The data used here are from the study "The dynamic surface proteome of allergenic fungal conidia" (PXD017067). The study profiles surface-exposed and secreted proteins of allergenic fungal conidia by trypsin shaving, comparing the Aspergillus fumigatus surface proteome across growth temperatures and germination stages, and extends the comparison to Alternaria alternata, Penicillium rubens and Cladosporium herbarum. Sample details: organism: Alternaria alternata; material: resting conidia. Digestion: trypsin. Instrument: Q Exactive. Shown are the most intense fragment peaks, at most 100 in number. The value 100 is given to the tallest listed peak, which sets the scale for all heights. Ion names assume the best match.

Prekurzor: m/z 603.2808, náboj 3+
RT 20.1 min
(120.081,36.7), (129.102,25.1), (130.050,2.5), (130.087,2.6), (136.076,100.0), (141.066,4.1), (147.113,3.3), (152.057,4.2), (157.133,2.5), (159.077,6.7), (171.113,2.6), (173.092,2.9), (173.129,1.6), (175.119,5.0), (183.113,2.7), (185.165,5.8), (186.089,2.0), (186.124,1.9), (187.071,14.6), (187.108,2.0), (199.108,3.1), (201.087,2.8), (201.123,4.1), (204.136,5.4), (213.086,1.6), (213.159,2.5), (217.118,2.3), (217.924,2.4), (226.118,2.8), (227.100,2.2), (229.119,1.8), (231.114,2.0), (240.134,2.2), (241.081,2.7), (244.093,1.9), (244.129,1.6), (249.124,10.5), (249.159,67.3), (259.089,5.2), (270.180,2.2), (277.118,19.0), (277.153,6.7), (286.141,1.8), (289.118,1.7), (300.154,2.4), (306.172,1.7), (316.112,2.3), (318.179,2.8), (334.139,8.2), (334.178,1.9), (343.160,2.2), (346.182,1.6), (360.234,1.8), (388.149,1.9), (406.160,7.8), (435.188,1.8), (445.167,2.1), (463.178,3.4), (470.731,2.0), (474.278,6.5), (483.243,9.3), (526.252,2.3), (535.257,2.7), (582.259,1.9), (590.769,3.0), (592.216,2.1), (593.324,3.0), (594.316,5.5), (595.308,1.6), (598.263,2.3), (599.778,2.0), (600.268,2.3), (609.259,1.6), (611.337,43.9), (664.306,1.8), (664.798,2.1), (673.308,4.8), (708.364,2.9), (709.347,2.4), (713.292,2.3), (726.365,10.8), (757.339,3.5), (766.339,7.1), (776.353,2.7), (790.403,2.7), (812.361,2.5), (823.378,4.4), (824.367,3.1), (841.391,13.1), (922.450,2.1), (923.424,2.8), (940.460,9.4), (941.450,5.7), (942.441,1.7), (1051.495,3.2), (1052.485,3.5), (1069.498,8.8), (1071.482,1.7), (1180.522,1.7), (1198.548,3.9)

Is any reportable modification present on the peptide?
Negative.

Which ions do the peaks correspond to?
136.076 = Y immonium, 249.159 = a2, 611.337 = y5, 120.081 = F immonium, 129.102 = y1-H2O, 277.118 = internal EF, 187.071 = internal GE, 841.391 = y7, 726.365 = y6, 249.124 = internal EF-CO, 940.460 = y8, 1069.498 = y9, 334.139 = internal GEF, 406.160 = internal EFE, 766.339 = y13++, 159.077 = internal GE-CO, 277.153 = b2, 474.278 = y4, 594.316 = y5-NH3, 204.136 = y2, 673.308 = y11++, 823.378 = y7-H2O, 201.123 = internal EV-CO, 1198.548 = y10, 757.339 = y13-H2O++, 1052.485 = y9-NH3, 147.113 = y1, 1051.495 = y9-H2O, 824.367 = y7-NH3, 590.769 = y10-H2O++, 708.364 = y6-H2O, 318.179 = y3, 923.424 = y8-NH3, 535.257 = y9++, 130.087 = y1-NH3, 171.113 = internal IG, 300.154 = internal IGE, 709.347 = y6-NH3, 526.252 = y9-H2O++, 922.450 = y8-H2O, 664.798 = y11-NH3++, 187.108 = y2-NH3, 599.778 = y10++, 470.731 = y8++, 334.178 = b3, 388.149 = internal EFE-H2O, 186.124 = y2-H2O, 229.119 = internal EV, 664.306 = y11-H2O++, 306.172 = y5++, 1180.522 = y10-H2O

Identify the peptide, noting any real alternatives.
1. YIGEFEEVDDHRNGK	99%